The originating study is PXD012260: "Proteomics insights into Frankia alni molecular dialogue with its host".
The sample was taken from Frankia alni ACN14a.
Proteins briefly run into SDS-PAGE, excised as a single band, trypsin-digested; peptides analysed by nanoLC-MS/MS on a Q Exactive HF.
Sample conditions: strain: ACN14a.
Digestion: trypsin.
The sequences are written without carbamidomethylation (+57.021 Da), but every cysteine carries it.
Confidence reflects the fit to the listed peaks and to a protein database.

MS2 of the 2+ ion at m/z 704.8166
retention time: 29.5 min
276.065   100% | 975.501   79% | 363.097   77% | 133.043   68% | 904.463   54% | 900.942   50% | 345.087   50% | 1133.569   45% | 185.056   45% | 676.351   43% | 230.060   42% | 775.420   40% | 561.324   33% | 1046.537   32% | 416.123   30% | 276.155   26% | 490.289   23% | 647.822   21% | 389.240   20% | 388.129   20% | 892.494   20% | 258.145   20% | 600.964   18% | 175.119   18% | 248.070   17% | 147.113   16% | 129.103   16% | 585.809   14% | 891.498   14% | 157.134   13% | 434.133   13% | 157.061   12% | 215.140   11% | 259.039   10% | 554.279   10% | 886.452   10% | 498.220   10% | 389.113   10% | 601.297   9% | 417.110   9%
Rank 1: CDSAAEVDATIEK (0.99)
Modifications: only the fixed ones; Formula: C56H93N15O25S; Monoisotopic mass: 1407.6188 Da; Error: -0.1 ppm; Share of listed intensity explained: 70%; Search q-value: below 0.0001; From protein: Acetolactate synthase (ilvI, Q0RDI6); Neutral mass: 1407.619 Da; Residues the ladder does not order: C1-D2
Peak annotations:
147.113: y1 +K
276.155: y2 +E
389.240: y3 +I
490.289: y4 +T
561.324: y5 +A
676.351: y6 +D
775.420: y7 +V
904.463: y8 +E
975.501: y9 +A
1046.537: y10 +A
1133.569: y11 +S
276.065: b2 +CD
363.097: b3 +S
434.133: b4 +A
129.103: y1-H2O
258.145: y2-H2O
886.452: y8-H2O
345.087: b3-H2O
416.123: b4-H2O
133.043: a1
248.070: a2
215.140: int TI